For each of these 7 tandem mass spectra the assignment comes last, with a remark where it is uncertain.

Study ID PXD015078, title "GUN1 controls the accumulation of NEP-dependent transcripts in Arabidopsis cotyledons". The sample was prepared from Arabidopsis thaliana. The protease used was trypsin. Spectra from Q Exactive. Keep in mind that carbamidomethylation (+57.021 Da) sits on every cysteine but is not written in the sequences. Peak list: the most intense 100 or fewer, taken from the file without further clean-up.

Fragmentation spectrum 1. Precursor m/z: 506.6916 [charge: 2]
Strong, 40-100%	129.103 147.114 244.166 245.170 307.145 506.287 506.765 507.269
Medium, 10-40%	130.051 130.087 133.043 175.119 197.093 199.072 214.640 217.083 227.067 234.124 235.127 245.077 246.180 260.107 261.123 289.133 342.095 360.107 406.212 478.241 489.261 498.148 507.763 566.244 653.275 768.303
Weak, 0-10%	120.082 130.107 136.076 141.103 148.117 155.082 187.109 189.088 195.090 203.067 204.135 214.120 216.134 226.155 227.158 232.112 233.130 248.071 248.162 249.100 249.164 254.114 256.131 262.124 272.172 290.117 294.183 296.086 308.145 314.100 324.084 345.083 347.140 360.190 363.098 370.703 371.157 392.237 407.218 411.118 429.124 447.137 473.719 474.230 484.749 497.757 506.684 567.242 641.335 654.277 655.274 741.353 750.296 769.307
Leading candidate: (fo)-SEDSCVCK
Certainty: 65%
Competing matches: S(fo)EDSCVCK, probability 25%
Too few site-determining ions to place the modification firmly.
Peak annotations (first sequence): y(1)-18 129.103, y(1)-17 130.087, y(1)-18 13C 130.107, imm. C(cam) 133.043, y(1) 147.114, y(1) 13C 148.117, internal-DS 203.067, a(2) 217.083, b(2)-18 227.067, internal-CV-28 232.112, b(2) 245.077, internal-SC 248.071, internal-CV 260.107, y(2)-18 289.133, y(2)-17 290.117, y(2) 307.145, y(2) 13C 308.145, b(3)-18 342.095, internal-SCV 347.140, b(3) 360.107, internal-DSC 363.098, y(3) 406.212, y(3) 13C 407.218, b(4)-18 429.124, b(4) 447.137, y(4) 566.244, y(4) 13C 567.242, y(5) 653.275, y(5) 13C 654.277, y(6)-18 750.296, y(6) 768.303, y(6) 13C 769.307

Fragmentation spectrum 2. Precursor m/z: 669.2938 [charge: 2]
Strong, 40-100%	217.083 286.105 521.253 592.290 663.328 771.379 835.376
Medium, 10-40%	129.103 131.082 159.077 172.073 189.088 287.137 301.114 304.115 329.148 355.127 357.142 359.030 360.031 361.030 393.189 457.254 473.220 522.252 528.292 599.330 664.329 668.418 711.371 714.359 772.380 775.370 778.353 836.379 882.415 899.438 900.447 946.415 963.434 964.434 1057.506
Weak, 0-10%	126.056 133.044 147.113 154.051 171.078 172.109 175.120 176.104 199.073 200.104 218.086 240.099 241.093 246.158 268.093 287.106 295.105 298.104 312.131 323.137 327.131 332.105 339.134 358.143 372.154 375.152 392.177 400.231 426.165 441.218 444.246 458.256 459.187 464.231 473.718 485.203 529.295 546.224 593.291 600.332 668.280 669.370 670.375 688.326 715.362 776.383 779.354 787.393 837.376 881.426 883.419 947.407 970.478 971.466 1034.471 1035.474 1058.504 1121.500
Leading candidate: SESAQGDAAGAM(ox)GR(me)
Certainty: 90%
Competing matches: nothing close
Peak annotations: internal-SA-28 131.082, internal-SA 159.077, y(1)-17 172.109, a(2) 189.088, b(2)-18 199.073, internal-AQ 200.104, b(2) 217.083, b(2) 13C 218.086, y(2) 246.158, b(3)-18 286.105, b(3)-18 13C 287.106, internal-SAQ 287.137, internal-QGD 301.114, b(3) 304.115, b(4)-18 357.142, b(4)-18 13C 358.143, internal-AQGD 372.154, b(4) 375.152, y(3) 393.189, y(4)-64 400.231, y(5)-64 457.254, y(5)-64 13C 458.256, y(4) 464.231, y(10)-18^2 473.220, y(10)-18^2 13C 473.718, b(5)-18 485.203, y(5) 521.253, y(5) 13C 522.252, y(6)-64 528.292, y(6)-64 13C 529.295, y(6) 592.290, y(6) 13C 593.291, y(7)-64 599.330, y(7)-64 13C 600.332, y(7) 663.328, y(7) 13C 664.329, y(8)-64 714.359, y(8)-64 13C 715.362, y(9)-64 771.379, y(9)-64 13C 772.380, y(8) 778.353, y(8) 13C 779.354, y(9) 835.376, y(9) 13C 836.379, y(9) 13C2 837.376, y(10)-64 899.438, y(10)-64 13C 900.447, y(10)-17 946.415, y(10) 963.434, y(10) 13C 964.434, y(11)-64 970.478, y(11) 1034.471, y(11) 13C 1035.474, y(12)-64 1057.506, y(12)-64 13C 1058.504, y(12) 1121.500

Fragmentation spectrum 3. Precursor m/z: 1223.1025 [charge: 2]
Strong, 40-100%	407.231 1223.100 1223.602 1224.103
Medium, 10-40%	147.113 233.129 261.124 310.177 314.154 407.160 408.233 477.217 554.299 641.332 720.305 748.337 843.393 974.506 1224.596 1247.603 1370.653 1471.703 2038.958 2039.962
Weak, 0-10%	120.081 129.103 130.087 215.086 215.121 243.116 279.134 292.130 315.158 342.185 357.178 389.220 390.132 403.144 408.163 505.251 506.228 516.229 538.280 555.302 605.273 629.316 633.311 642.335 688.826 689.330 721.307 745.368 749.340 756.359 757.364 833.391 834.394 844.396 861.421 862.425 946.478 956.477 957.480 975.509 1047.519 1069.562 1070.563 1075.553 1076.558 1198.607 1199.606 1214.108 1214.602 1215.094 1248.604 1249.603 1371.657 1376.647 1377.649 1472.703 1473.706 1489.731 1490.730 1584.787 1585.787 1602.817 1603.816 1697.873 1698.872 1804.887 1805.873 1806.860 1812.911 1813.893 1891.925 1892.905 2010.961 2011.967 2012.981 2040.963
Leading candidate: no peptide assigned

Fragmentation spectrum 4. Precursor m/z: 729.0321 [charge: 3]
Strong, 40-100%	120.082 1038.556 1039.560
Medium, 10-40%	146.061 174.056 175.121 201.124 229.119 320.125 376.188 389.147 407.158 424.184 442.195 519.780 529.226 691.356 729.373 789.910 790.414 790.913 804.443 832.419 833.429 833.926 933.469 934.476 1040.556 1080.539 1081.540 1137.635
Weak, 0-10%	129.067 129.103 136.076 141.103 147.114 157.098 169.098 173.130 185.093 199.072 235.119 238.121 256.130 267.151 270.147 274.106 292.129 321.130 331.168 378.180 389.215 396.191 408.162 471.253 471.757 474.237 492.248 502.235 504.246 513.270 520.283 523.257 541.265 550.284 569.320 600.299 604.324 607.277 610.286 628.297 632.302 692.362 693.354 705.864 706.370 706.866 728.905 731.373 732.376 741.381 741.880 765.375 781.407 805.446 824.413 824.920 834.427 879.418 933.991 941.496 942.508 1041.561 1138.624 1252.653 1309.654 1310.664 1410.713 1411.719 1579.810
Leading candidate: TW(diox)SISPATGDVPHLSCLGVR
Certainty: 90%
Competing matches: nothing close
Peak annotations: internal-GV-28 129.103, internal-PA-28 141.103, internal-GV 157.098, internal-PA 169.098, internal-SI-28 173.130, y(1) 175.121, internal-SP 185.093, internal-SI 201.124, internal-PH 235.119, internal-SPA-18 238.121, internal-SPA 256.130, internal-PAT 270.147, internal-TGD 274.106, a(2) 292.129, b(2) 320.125, b(2) 13C 321.130, b(3)-18 389.147, b(3) 407.158, b(3) 13C 408.162, internal-PATGD 442.195, y(8)^2 471.253, y(8)^2 13C 471.757, internal-LSCL 474.237, b(4)-18 502.235, y(9)^2 519.780, y(9)^2 13C 520.283, internal-PATGDV 541.265, y(10)^2 569.320, y(5) 604.324, b(5) 607.277, y(6) 691.356, y(6) 13C 692.362, y(13)^2 705.864, y(13)^2 13C 706.370, y(13)^2 13C2 706.866, y(14)^2 741.381, y(14)^2 13C 741.880, y(15)-17^2 781.407, y(15)^2 789.910, y(15)^2 13C 790.414, y(15)^2 13C2 790.913, y(7) 804.443, y(7) 13C 805.446, y(16)-18^2 824.413, y(16)-18^2 13C 824.920, y(16)^2 833.429, y(16)^2 13C 833.926, y(16)^2 13C2 834.427, y(18)^2 933.469, y(8) 941.496, y(9) 1038.556, y(9) 13C 1039.560, y(9) 13C2 1040.556, y(9) 13C3 1041.561, y(10) 1137.635, y(11) 1252.653, y(12) 1309.654, y(12) 13C 1310.664, y(13) 1410.713, y(13) 13C 1411.719

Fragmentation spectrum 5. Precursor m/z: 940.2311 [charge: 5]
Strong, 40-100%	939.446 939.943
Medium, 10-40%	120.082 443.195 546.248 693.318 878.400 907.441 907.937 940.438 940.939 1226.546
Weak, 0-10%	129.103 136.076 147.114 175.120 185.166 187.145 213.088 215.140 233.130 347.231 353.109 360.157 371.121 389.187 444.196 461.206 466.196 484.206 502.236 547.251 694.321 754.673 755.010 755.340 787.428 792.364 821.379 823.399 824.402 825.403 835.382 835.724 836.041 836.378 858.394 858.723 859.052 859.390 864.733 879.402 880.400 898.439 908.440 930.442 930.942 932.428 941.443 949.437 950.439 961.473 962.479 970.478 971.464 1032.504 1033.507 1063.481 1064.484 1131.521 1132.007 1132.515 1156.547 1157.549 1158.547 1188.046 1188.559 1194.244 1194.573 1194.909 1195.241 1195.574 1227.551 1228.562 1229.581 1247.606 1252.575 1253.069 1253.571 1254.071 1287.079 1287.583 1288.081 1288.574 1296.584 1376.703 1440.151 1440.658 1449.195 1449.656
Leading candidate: AYHSLFM(ox)HNMCIRPTQEELESFGTPDFTIYNAGQFPCNR picked at isotope +2
Certainty: 55%
Competing matches: AYHSLFMHNM(ox)CIRPTQEELESFGTPDFTIYNAGQFPCNR picked at isotope +2, probability 35%
Too few site-determining ions to place the modification firmly.
Peak annotations (first sequence): imm. F 120.082, imm. Y 136.076, y(1) 175.120, internal-PDF 360.157, internal-TPDF 461.206, y(4) 546.248, y(4) 13C 547.251, y(5) 693.318, y(5) 13C 694.321, b(18)^3 754.673, b(18)^3 13C 755.010, b(18)^3 13C2 755.340, b(19)^3 792.364, y(6) 821.379, b(20)^3 835.382, b(20)^3 13C 835.724, y(7) 878.400, y(7) 13C 879.402, y(7) 13C2 880.400, y(8) 949.437, y(8) 13C 950.439, y(9) 1063.481, y(9) 13C 1064.484, b(19)^2 1188.046, y(10) 1226.546, y(10) 13C 1227.551, y(10) 13C2 1228.562, b(20)^2 1252.575, b(20)^2 13C 1253.069, b(20)^2 13C2 1253.571, b(20)^2 13C3 1254.071, b(21)-18^2 1287.079, b(21)-18^2 13C 1287.583, b(21)-18^2 13C2 1288.081, b(21)-18^2 13C3 1288.574

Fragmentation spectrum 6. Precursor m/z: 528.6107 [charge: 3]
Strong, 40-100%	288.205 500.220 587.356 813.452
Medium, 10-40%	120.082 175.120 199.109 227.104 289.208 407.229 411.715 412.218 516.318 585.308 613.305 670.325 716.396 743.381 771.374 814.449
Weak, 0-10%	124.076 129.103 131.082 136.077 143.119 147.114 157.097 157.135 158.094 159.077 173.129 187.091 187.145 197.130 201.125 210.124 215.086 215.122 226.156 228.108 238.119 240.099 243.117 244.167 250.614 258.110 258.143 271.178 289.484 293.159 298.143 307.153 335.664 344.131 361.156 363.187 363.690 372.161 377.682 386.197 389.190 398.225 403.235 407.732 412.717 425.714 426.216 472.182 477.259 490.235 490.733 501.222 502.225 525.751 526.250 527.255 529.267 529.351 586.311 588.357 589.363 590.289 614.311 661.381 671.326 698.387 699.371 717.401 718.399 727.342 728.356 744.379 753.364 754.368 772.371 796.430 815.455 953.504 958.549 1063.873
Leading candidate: M(ox)LE(-h2o)QIGTPEALDLR
Certainty: 70%
Competing matches: nothing close
Peak annotations: internal-GT-28 131.082, y(1)-17 158.094, internal-GT 159.077, y(1) 175.120, b(2)-64 197.130, internal-TP 199.109, internal-PE 227.104, internal-PE 13C 228.108, internal-E(-h2o)Q 240.099, b(2)-18 243.117, y(2)-17 271.178, y(2) 288.205, y(2) 13C 289.208, internal-PEA 298.143, b(3) 372.161, y(7)-18^2 398.225, y(3) 403.235, y(7)^2 407.229, y(7)^2 13C 407.732, y(9)-18^2 477.259, b(4) 500.220, b(4) 13C 501.222, b(4) 13C2 502.225, y(4) 516.318, internal-PEALD 526.250, internal-PEALD 13C 527.255, a(5) 585.308, a(5) 13C 586.311, y(5) 587.356, y(5) 13C 588.357, y(5) 13C2 589.363, b(5) 613.305, b(5) 13C 614.311, b(6) 670.325, b(6) 13C 671.326, y(6)-18 698.387, y(6)-17 699.371, y(6) 716.396, y(6) 13C 717.401, y(6) 13C2 718.399, a(7) 743.381, a(7) 13C 744.379, b(7)-18 753.364, b(7)-18 13C 754.368, b(7) 771.374, b(7) 13C 772.371, y(7)-17 796.430, y(7) 813.452, y(7) 13C 814.449, y(7) 13C2 815.455, y(9)-18 953.504

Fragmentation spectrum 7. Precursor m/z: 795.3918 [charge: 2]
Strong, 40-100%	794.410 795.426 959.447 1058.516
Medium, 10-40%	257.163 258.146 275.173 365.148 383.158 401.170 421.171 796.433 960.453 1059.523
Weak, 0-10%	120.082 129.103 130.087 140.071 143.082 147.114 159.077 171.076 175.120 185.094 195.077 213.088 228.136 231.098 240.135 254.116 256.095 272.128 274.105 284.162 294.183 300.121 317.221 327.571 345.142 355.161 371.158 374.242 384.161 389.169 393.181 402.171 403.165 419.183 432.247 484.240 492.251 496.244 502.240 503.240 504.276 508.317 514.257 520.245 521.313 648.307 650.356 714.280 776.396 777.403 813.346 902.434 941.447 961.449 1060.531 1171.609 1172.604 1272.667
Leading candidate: ETSTIVGD(-h2o)GSTQDAVK
Certainty: 35%
Competing matches: ETSTIVGDGS(-h2o)TQDAVK, probability 25%; ETSTIVGDGST(-h2o)QDAVK, probability 25%
Too few site-determining ions to place the modification firmly.
Peak annotations (first sequence): y(1)-18 129.103, y(1)-17 130.087, y(1) 147.114, b(2)-18 213.088, b(2) 231.098, internal-VGD(-h2o) 254.116, b(3)-18 300.121, y(3) 317.221, internal-TQD 345.142, b(4)-18 401.170, b(4)-18 13C 402.171, b(4) 419.183, y(4) 432.247, b(5)-18 514.257, y(9) 902.434, y(10)-18 941.447, y(10) 959.447, y(10) 13C 960.453, y(10) 13C2 961.449, y(11) 1058.516, y(11) 13C 1059.523, y(11) 13C2 1060.531, y(12) 1171.609, y(12) 13C 1172.604, y(13) 1272.667